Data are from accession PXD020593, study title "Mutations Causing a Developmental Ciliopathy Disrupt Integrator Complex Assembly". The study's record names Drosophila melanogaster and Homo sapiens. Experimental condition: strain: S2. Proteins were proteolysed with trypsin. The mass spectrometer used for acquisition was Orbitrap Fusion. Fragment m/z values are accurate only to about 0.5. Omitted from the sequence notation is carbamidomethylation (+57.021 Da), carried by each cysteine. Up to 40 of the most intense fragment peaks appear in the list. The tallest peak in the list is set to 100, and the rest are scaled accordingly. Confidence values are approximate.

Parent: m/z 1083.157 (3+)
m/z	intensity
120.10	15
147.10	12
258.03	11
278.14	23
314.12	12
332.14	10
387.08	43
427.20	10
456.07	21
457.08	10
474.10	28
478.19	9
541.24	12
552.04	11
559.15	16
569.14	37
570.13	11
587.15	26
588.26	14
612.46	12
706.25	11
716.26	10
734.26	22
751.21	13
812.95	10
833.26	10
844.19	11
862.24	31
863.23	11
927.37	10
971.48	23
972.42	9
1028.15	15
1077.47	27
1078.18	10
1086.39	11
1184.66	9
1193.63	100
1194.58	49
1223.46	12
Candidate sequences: {"CPESLFQPSFLGMEACGIHETTYNSIMK": 0.99}
Monoisotopic mass: 3246.4494 Da
Protein match: Actin-42A (Act42A, P02572)
Location: 258-285
Stretches of unproven order: C1-P2, P8-F10, G12-E14, A15-I18, E20-N24, S25-I26
Peak identities: 147.10: y1 | 278.14: y2 | 478.19: y4 | 1086.39: y9 | 1223.46: y10 | 612.46: y10 2+ | 812.95: y14 2+ | 971.48: y17 2+ | 1028.15: y18 2+ | 1193.63: y21 2+ | 258.03: b2 | 387.08: b3 | 474.10: b4 | 587.15: b5 | 734.26: b6 | 862.24: b7 | 1184.66: y21-H2O 2+ | 456.07: b4-H2O | 569.14: b5-H2O | 716.26: b6-H2O | 706.25: a6 | 1077.47: p-H2O 3+ | 120.10: immonium F | 570.13: b5-H2O isotope | 863.23: b7 isotope